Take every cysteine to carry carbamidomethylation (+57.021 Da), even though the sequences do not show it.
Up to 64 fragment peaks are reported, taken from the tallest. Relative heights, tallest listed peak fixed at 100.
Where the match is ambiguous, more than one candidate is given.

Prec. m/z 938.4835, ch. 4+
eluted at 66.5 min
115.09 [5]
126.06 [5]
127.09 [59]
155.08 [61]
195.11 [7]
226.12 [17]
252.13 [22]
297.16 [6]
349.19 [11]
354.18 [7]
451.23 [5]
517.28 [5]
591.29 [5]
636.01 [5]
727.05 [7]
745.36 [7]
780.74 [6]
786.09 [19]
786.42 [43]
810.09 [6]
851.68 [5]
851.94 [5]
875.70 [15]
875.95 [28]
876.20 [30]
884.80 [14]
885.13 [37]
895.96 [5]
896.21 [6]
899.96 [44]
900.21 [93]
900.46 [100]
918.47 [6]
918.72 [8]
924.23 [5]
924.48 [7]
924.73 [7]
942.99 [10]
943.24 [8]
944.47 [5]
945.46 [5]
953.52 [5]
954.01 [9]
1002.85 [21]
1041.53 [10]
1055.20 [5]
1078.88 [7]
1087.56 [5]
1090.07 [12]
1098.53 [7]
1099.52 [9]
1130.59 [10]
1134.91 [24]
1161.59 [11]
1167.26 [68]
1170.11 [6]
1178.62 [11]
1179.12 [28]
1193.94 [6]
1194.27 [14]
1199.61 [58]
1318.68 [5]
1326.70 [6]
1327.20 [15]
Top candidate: GPPPPAGGNPQQPQAPPAGQPQ(deam)GPPRPPQGGRPSRPPQ
ID confidence: less likely
Other candidates: GPPPPAGGNPQQPQAPPAGQ(deam)PQGPPRPPQGGRPSRPPQ, less likely; GPPPPAGGNPQQPQAPPAGQPQGPPRPPQ(deam)GGRPSRPPQ, less likely; GPPPPAGGNPQQPQAPPAGQPQGPPRPPQGGRPSRPPQ(deam), less likely
Same sequence; the site is what is uncertain.
Measured neutral mass: 3749.905 Da
Peak labels under the best match:
- a2, 127.09
- b2, 155.08
- PP internal, 195.11
- y2-H2O, 226.12
- b3, 252.13
- PQA internal, 297.16
- b4, 349.19
- PQQ internal, 354.18
- PQQP internal, 451.23
- b6, 517.28
- b9, 745.36
- y23(3+), 786.42
- y24(3+), 810.09
- y35(4+), 875.70
- y35(4+) isotope, 875.95
- y35(4+) 2nd isotope, 876.20
- y26(3+), 885.13
- y36(4+), 899.96
- y36(4+) isotope, 900.21
- y36(4+) 2nd isotope, 900.46
- y37(4+), 924.23
- y37(4+) isotope, 924.48
- y37(4+) 2nd isotope, 924.73
- y18(2+), 954.01
- y29(3+), 1002.85
- y32(3+), 1078.88
- b12, 1098.53
- y22(2+), 1130.59
- y34(3+), 1134.91
- y35(3+), 1167.26
- y23-H2O(2+), 1170.11
- y23(2+), 1179.12
- y36(3+), 1199.61
- y26-NH3(2+), 1318.68
- y26(2+), 1327.20

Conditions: The sample derives from Homo sapiens. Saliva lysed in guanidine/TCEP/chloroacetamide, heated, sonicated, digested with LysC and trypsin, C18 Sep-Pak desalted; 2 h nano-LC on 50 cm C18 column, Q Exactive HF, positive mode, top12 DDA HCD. Sample details: material: stimulated saliva; extract: LysC and trypsin digest; method: nano-LC C18 reversed phase, Q Exactive HF, top12 DDA HCD. MS/MS fragmentation: HCD.